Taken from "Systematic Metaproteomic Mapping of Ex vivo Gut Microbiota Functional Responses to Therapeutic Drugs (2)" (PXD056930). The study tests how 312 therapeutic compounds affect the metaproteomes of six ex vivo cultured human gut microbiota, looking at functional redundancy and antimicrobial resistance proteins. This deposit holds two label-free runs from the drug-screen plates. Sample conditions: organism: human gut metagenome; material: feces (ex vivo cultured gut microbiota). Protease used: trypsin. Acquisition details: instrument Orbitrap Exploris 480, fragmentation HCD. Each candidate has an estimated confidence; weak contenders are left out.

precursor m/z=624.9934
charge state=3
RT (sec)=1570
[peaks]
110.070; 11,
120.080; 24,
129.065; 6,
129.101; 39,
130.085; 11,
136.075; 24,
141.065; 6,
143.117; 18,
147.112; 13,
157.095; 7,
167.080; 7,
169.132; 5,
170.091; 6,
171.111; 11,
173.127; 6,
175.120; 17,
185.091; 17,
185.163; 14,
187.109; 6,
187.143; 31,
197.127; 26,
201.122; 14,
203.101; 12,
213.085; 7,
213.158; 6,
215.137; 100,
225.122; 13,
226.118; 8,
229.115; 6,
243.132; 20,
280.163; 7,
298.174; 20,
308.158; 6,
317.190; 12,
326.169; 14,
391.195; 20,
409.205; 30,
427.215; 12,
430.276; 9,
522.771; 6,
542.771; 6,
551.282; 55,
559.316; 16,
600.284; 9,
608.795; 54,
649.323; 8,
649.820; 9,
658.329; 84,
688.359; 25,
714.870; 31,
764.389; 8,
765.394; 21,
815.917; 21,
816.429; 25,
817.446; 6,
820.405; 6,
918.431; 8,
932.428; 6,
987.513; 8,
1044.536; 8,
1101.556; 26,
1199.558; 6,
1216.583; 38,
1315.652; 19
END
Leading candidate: ELTTIVDGGGNKEEIAAR
Certainty: very strong
Chemical formula: C78H133N23O30
Theoretical neutral mass: 1871.9589 Da
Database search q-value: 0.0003
Neutral mass: 1871.958 Da
Stretches of unproven order: E1-L2, G10-K12
Peaks accounted for: 175.120 -> y1, 185.091 -> TT-H2O internal, 185.163 -> IV-CO internal, 203.101 -> TT internal, 213.158 -> IV internal, 215.137 -> a2, 225.122 -> b2-H2O, 243.132 -> b2, 280.163 -> y5(2+), 317.190 -> y3, 326.169 -> b3-H2O, 427.215 -> b4-H2O, 430.276 -> y4, 522.771 -> y10(2+), 542.771 -> y11-NH3(2+), 551.282 -> y11(2+), 559.316 -> y5, 600.284 -> y12-NH3(2+), 608.795 -> y12(2+), 649.820 -> y13-NH3(2+), 658.329 -> y13(2+), 688.359 -> y6, 714.870 -> y14(2+), 765.394 -> y15(2+), 815.917 -> y16(2+), 987.513 -> y9, 1044.536 -> y10, 1101.556 -> y11, 1199.558 -> y12-NH3, 1216.583 -> y12, 1315.652 -> y13